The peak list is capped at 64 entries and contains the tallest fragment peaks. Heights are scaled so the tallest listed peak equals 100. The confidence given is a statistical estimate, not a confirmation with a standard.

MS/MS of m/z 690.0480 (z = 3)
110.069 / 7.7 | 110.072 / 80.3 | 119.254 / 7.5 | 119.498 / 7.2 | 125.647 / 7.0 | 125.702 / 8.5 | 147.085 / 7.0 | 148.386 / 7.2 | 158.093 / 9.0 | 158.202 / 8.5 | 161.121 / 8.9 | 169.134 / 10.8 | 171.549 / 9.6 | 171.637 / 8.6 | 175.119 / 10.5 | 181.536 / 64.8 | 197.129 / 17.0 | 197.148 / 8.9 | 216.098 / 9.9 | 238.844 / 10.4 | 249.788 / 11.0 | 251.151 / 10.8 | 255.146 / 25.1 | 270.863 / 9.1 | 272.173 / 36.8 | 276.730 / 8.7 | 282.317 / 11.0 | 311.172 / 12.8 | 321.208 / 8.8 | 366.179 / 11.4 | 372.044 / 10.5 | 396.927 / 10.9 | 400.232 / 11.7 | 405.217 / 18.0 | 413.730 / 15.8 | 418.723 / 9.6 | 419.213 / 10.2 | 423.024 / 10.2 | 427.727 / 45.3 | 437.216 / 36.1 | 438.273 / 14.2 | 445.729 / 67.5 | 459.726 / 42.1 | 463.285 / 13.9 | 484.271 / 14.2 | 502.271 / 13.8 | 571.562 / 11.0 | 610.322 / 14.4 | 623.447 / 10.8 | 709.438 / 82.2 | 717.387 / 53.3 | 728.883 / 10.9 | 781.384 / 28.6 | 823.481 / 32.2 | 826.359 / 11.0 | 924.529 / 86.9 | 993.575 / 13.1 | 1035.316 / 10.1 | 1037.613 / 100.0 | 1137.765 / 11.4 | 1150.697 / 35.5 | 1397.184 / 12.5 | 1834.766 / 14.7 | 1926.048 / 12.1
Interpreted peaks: 110.072: imm. H, 158.093: y1-NH3, 169.134: internal-PV-CO, 175.119: y1, 197.129: internal-PV, 216.098: internal-TN, 251.151: internal-HL, 255.146: y2-NH3, 272.173: y2, 311.172: internal-NPV, 400.232: y3, 438.273: internal-PVLQ, 459.726: b6^2+, 463.285: b2, 610.322: b3, 709.438: y6, 717.387: b5-CH4SO, 728.883: b11^2+, 781.384: b5, 823.481: y7, 924.529: y8, 1037.613: y9, 1150.697: y10
Candidate peptides: {"[TMTpro]-GTM[Oxidation]GNHLLTNPVLQPR": 0.99}
Molecular formula: C83[13C]7H151N25[15N]2O26S
Monoisotopic mass: 2067.1220 Da
Mass error: +0.1 ppm
Backbone bonds with an ion: 12 of 15
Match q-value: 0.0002

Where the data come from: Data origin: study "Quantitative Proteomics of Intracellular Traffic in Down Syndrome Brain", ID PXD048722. The specimen is from Mus musculus. The sample: strain: Ts65Dn x B6C3F1 offspring; material: cerebral cortex synaptic fraction; extract: Triton-insoluble synaptic fraction. Protein digestion was performed with trypsin. Tandem mass spectra were obtained on Orbitrap Fusion.